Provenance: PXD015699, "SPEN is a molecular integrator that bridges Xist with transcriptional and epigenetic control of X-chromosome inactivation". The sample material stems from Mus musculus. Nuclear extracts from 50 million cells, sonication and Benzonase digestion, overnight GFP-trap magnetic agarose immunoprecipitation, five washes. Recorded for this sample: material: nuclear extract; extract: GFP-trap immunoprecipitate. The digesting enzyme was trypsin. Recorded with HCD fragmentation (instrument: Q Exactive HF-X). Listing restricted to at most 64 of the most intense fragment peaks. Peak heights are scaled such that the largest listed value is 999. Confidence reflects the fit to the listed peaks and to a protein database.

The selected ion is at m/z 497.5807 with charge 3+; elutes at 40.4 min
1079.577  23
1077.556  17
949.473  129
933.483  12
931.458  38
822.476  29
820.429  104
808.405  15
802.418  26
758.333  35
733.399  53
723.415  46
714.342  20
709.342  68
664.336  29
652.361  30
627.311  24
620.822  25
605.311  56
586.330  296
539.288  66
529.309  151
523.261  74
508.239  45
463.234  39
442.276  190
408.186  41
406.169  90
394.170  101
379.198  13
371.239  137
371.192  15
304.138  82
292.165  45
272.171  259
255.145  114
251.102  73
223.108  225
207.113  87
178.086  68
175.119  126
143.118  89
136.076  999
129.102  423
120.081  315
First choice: YSYKESFGSAVPR (99%)
Chemical formula: C68H99N17O21 | Calculated mass: 1489.7201 Da | Precursor error: +0.1 ppm | Share of listed intensity explained: 71% | Cleavages seen: 12 of 12 | Species: Mus musculus | Neutral mass: 1489.720 Da | Order taken from the database: none
Identified fragments: 120.081: imm F, 136.076: imm Y, 175.119: y1, 223.108: a2, 251.102: b2, 255.145: y2-NH3, 272.171: y2, 292.165: int(YK), 371.239: y3, 379.198: int(SYK), 442.276: y4, 508.239: int(SYKE), 529.309: y5, 539.288: y10^2, 586.330: y6, 620.822: y11^2, 664.336: y12^2, 733.399: y7, 758.333: b6, 802.418: y8-H2O, 820.429: y8, 931.458: y9-H2O, 949.473: y9